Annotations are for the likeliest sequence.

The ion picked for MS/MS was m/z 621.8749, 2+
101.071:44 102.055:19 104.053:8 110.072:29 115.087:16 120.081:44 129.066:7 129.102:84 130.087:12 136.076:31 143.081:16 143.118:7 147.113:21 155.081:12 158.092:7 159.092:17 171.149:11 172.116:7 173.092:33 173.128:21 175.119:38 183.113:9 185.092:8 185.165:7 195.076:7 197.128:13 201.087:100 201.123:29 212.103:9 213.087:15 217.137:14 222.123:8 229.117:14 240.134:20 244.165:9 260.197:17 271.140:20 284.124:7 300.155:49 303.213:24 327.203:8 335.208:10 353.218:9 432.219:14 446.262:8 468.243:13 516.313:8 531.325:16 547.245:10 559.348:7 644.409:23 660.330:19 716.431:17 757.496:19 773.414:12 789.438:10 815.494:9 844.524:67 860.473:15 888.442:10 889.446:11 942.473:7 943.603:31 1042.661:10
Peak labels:
147.113,y1
303.213,y2
531.325,y4
644.409,y5
757.496,y6
844.524,y7
1042.661,y9
201.087,b2
300.155,b3
129.102,y1-H2O
130.087,y1-NH3
468.243,b5-H2O
173.092,a2
102.055,imm(E)
Suggested sequence: AEVVSLLLDRK [secure, 99%]
Chemical formula: C55H99N15O17; Precursor error: +0.7 ppm; Share of listed intensity explained: 40%; Cleavages seen: 8 of 10; Source protein: Ankyrin repeat and KH domain-containing protein 1 (ANKHD1, Q8IWZ3); Residues: 1237-1247; Precursor neutral mass: 1241.735 Da

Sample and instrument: The sample was taken from Homo sapiens. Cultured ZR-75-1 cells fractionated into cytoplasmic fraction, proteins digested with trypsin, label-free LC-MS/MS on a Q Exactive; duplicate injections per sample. Experimental condition: strain: ZR-75-1; material: cultured breast cancer cells; health: breast carcinoma cell line; method: label-free LC-MS/MS, Q Exactive. Enzyme: trypsin. Which fragmentation method? HCD.